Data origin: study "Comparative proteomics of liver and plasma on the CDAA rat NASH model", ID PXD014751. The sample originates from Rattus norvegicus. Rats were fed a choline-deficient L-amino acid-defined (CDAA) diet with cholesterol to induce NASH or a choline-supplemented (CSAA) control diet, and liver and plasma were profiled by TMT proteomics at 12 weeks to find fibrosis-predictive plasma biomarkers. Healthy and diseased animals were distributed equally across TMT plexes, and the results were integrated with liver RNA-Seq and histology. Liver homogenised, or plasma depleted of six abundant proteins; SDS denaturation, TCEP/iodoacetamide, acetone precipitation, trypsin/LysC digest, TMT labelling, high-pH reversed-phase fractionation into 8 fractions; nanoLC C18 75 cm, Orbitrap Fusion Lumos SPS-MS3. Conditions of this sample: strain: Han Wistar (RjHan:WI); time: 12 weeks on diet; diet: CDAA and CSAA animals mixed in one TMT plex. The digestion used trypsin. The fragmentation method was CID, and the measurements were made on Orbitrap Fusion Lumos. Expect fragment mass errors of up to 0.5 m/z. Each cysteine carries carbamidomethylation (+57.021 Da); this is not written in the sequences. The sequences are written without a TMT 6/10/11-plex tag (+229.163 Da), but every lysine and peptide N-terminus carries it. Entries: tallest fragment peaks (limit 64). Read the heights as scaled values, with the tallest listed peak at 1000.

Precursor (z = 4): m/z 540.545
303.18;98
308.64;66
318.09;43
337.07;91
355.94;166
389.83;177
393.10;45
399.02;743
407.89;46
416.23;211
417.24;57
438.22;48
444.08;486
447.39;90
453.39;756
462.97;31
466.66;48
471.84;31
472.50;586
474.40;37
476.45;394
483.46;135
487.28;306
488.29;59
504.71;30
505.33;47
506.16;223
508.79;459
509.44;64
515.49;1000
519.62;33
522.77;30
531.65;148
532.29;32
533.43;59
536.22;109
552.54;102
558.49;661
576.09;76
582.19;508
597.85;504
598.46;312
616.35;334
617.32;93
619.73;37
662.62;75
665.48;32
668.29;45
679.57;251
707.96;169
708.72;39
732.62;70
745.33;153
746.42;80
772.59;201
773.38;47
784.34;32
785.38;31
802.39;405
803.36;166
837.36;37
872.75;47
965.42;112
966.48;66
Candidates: {"KIGGHGGEYGEEALQR": 0.99}
Explained intensity: 72%; Bond coverage: 10 of 15; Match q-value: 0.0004; Measured neutral mass: 2158.151 Da; Residues whose order the peaks leave open: K1-G4, Q15-R16
Peak annotations: 303.18: y2, 416.23: y3, 487.28: y4, 616.35: y5, 308.64: y5++, 745.33: y6, 802.39: y7, 965.42: y8, 483.46: y8++, 407.89: b4++, 476.45: b5++, 533.43: b7++, 597.85: b8++, 399.02: b8+++, 679.57: b9++, 453.39: b9+++, 707.96: b10++, 472.50: b10+++, 772.59: b11++, 515.49: b11+++, 558.49: b12+++, 582.19: b13+++, 784.34: y7-H2O, 536.22: precursor-H2O++++, 417.24: y3 13C, 488.29: y4 13C, 617.32: y5 13C, 746.42: y6 13C, 803.36: y7 13C, 966.48: y8 13C